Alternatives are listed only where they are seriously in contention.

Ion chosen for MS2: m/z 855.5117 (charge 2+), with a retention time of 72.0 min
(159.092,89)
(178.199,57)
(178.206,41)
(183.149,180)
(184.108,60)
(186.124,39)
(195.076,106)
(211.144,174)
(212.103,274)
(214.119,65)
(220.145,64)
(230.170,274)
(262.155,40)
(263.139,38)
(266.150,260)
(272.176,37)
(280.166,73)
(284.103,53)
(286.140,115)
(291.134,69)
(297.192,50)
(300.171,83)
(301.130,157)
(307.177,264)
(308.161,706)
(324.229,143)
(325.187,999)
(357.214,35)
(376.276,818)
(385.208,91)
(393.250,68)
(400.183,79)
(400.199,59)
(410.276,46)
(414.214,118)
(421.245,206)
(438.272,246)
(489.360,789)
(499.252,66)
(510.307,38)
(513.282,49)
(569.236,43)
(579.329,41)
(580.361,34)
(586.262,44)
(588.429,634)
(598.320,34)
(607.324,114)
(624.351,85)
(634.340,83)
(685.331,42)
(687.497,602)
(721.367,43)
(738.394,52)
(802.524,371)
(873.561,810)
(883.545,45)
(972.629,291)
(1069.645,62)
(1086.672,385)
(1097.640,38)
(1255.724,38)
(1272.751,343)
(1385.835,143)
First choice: NPILWNVADVVIK[TMT6plex] (confidence 99%)
Mods: a TMT 6/10/11-plex tag on K13
Explained intensity: 89%
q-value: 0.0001
Protein: Dolichyl-diphosphooligosaccharide--protein glycosyltransferase subunit 2 (Rpn2, Q9DBG6)
Measured neutral mass: 1709.009 Da
Ion assignments: 325.187 [b3], 376.276 [y1], 873.561 [y6], 489.360 [y2], 308.161 [b3-NH3], 588.429 [y3], 687.497 [y4], 1086.672 [y8], 802.524 [y5], 1272.751 [y9], 972.629 [y7], 212.103 [b2], 230.170 [intact tag], 307.177 [b3-H2O], 438.272 [b4], 421.245 [b4-NH3], 183.149 [PI-CO internal], 211.144 [PI internal], 301.130 [WN internal], 324.229 [PIL internal], 1385.835 [y10], 414.214 [LWN internal], 286.140 [VAD internal], 607.324 [b5-NH3], 195.076 [b2-NH3], 385.208 [VADV internal], 159.092 [W immonium], 624.351 [b5], 300.171 [LW internal], 400.183 [NVAD internal], 214.119 [NV internal], 1069.645 [y8-NH3], 184.108 [a2], 400.199 [WNV internal], 738.394 [b6], 297.192 [a3], 513.282 [LWNV internal], 410.276 [a4], 721.367 [b6-NH3], 186.124 [NV-CO internal], 510.307 [PILW internal], 1255.724 [y9-NH3], 272.176 [LW-CO internal]

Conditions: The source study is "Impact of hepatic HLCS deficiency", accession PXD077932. The sample is from Mus musculus. Conditions of this sample: run type: fraction series; material: liver; genotype: Hlcs floxed; time: 24 h fasted; tmt mix: eGFP-injected control and iCre-injected Hlcs liver knockout; fraction: 8. The enzyme used for digestion was trypsin. Data were collected with HCD fragmentation on Orbitrap Fusion Lumos.